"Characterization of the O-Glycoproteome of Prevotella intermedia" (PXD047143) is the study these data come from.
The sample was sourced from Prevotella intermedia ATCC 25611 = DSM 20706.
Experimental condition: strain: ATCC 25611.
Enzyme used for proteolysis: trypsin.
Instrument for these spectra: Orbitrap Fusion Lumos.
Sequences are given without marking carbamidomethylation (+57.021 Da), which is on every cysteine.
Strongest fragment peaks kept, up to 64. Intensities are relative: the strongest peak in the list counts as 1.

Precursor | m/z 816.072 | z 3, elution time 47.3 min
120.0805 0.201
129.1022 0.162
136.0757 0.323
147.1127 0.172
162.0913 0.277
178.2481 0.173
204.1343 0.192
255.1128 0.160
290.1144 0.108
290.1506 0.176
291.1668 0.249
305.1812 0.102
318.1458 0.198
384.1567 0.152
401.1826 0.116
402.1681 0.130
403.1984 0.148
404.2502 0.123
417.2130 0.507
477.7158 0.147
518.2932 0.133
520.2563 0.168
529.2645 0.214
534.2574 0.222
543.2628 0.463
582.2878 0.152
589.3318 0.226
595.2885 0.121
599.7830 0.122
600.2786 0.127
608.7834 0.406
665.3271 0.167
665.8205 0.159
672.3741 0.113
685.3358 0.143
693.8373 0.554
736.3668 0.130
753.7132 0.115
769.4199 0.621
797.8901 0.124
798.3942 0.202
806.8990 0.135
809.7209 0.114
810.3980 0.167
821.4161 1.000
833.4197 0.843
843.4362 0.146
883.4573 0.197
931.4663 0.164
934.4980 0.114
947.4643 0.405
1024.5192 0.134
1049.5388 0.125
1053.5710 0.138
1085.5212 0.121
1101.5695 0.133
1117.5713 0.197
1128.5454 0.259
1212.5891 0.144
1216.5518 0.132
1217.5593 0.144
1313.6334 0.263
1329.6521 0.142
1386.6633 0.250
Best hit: [Carbamyl]-FNNHRPYLMLGINPM[Oxidation]ANLSGK [45%]
Measured neutral mass: 2445.194 Da
Labelled peaks:
| m/z | ion |
|---|---|
| 147.1127 | y1 |
| 204.1343 | y2 |
| 291.1668 | y3 |
| 404.2502 | y4 |
| 518.2932 | y5 |
| 589.3318 | y6 |
| 736.3668 | y7 |
| 833.4197 | y8 |
| 417.2130 | y8++ |
| 947.4643 | y9 |
| 1117.5713 | y11 |
| 1085.5212 | b8 |
| 543.2628 | b8++ |
| 1216.5518 | b9 |
| 608.7834 | b9++ |
| 1329.6521 | b10 |
| 665.3271 | b10++ |
| 1386.6633 | b11 |
| 693.8373 | b11++ |
| 129.1022 | y1-H2O |
| 769.4199 | y8-CH4SO |
| 883.4573 | y9-CH4SO |
| 1053.5710 | y11-CH4SO |
| 477.7158 | b7-H2O++ |
| 534.2574 | b8-H2O++ |
| 599.7830 | b9-H2O++ |
| 600.2786 | b9-NH3++ |
| 685.3358 | b11-NH3++ |
| 798.3942 | b13-H2O++ |
| 810.3980 | precursor-NH3+++ |
| 120.0805 | imm. F |
| 136.0757 | imm. Y |
| 1217.5593 | b9 13C |